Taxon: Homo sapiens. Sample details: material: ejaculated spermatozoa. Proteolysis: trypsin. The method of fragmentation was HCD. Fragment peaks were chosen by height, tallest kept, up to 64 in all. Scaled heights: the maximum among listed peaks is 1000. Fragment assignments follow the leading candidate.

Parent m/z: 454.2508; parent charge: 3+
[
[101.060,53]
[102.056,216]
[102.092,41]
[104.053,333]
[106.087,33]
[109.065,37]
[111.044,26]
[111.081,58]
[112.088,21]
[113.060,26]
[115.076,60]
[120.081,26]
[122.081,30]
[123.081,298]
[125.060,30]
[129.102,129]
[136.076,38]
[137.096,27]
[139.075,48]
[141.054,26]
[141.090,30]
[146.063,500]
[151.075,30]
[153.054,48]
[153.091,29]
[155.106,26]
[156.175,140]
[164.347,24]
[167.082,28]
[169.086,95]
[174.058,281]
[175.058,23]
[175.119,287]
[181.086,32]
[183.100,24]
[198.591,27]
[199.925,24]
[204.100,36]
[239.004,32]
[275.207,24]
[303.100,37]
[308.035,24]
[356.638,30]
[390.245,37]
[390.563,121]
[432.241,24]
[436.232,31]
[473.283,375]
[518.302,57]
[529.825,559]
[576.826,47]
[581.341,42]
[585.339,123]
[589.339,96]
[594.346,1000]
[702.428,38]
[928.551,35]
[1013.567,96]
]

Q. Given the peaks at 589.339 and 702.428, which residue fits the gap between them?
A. That is a gap of 113.089, so it matches leucine or isoleucine (L/I) (residue mass 113.084).

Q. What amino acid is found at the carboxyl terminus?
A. R (arginine).

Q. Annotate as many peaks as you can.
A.
175.119 y1+ +R
390.245 y3+ +SK
518.302 y4+ +Q
589.339 y5+ +A
702.428 y6+ +L
473.283 y8++ +SR
529.825 y9++ +I
594.346 y10++ +E
174.058 b1+ +[Acetyl]-M
303.100 b2+ +E
585.339 y10-H2O++
146.063 a1+
102.056 imm. E
104.053 imm. M
112.088 imm. R-NH3

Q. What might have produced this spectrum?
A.
1. [Acetyl]-MEISRLAQSKR 99%

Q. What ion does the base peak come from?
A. m/z 594.346, ion y10++, the last 10 residues (EISRLAQSKR), charge 2+.

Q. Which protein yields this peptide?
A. Transmembrane and coiled-coil domain-containing protein 5A (TMCO5A, Q8N6Q1), residues 1 to 11.

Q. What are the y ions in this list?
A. y1, y3, y4, y5, y6, y8, y9 and y10.